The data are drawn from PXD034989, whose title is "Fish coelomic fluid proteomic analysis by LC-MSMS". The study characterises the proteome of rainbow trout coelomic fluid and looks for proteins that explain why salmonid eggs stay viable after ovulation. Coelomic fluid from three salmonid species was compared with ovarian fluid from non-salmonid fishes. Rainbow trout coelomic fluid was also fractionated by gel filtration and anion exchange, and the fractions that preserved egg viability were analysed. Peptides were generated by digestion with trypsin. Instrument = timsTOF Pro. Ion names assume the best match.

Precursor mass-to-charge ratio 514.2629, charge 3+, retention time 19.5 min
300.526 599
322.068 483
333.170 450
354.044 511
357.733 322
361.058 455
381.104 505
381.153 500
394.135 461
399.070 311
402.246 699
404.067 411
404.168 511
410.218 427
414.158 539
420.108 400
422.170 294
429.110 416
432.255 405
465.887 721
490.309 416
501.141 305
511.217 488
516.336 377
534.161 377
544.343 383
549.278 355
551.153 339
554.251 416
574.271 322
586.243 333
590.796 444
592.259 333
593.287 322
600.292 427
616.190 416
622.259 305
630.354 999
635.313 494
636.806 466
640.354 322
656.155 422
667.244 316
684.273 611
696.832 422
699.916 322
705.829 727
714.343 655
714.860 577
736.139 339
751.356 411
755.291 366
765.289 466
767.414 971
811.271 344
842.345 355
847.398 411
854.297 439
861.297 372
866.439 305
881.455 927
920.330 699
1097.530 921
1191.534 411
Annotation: 381.153 int ENH | 402.246 y3 | 549.278 y9(2+) | 590.796 y10-H2O(2+) | 630.354 y5 | 635.313 y11(2+) | 705.829 y13-NH3(2+) | 714.343 y13(2+) | 767.414 y6 | 881.455 y7 | 1097.530 y9
Rank 1: LGTATSENHDLVQR
Confidence: 99%
Modifications: none
Elemental formula: C63H105N21O24
Precursor mass error: +1.8 ppm
Explained intensity: 26%
Cleavages seen: 7 of 13
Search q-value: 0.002
From protein: Fc receptor-like protein 5 (LOC116050848, A0A8D0DB36)
Neutral mass: 1539.767 Da